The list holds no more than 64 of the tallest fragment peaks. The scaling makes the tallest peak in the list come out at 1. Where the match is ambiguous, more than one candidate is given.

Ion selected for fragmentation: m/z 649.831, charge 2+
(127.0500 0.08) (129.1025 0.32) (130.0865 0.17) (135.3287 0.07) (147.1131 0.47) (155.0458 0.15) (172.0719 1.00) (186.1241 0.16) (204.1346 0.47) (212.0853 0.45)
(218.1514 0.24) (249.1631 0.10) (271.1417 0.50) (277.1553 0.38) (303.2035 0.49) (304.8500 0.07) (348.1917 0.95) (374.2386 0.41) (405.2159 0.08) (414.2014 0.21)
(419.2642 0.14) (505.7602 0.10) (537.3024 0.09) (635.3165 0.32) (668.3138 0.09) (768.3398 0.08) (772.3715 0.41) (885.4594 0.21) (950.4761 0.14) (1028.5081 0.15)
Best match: GNVE[+14.0157]IHTNAMAK, 0.90
Modifications: methylation on E4
Molecular formula: C54H91N17O18S
Bond coverage: 8 of 11
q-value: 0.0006
Annotation:
129.1025 → y1-H2O
130.0865 → y1-NH3
147.1131 → y1
155.0458 → b2-NH3
172.0719 → b2
218.1514 → y2
271.1417 → b3
414.2014 → b4
505.7602 → y9-H2O^2
635.3165 → y6
772.3715 → y7
885.4594 → y8
950.4761 → b9
1028.5081 → y9

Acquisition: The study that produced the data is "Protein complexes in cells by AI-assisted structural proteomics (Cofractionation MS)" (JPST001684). The sample analysed here came from Bacillus subtilis subsp. subtilis str. 168. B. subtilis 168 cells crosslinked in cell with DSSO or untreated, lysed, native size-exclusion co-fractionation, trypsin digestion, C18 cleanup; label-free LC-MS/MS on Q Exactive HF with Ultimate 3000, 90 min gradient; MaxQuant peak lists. Sample details: strain: 168. Proteins were proteolysed with trypsin.